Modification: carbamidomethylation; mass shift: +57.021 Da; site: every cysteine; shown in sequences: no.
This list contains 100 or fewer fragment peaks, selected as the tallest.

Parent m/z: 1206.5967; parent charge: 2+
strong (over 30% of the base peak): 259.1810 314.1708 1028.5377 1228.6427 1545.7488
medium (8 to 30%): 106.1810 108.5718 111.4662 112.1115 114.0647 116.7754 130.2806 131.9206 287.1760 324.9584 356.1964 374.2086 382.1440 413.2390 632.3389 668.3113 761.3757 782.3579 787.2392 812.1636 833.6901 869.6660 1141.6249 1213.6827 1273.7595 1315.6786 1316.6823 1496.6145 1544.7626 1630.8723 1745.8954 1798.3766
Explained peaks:
632.3389 y5
761.3757 y6
1028.5377 y9
1141.6249 y10
1228.6427 y11
1315.6786 y12
1544.7626 y14
287.1760 b2
374.2086 b3
668.3113 b5
356.1964 b3-H2O
259.1810 a2
382.1440 internal SFM(+15.99)
1316.6823 y12 13C
Call: (+26.02)-FISFM(+15.99)SINDSSLPVAEQELSR (strong)
Observed mass: 2411.179 Da
Residues whose order the peaks leave open: F1-I2, F4-M5, S6-I7, N8-D9, P13-A15, Q17-R21

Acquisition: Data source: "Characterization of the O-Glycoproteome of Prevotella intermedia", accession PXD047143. Biological source: Prevotella intermedia ATCC 25611 = DSM 20706. Conditions of this sample: strain: ATCC 25611. Enzyme used for proteolysis: trypsin. The mass spectrometer used for acquisition was Orbitrap Fusion Lumos.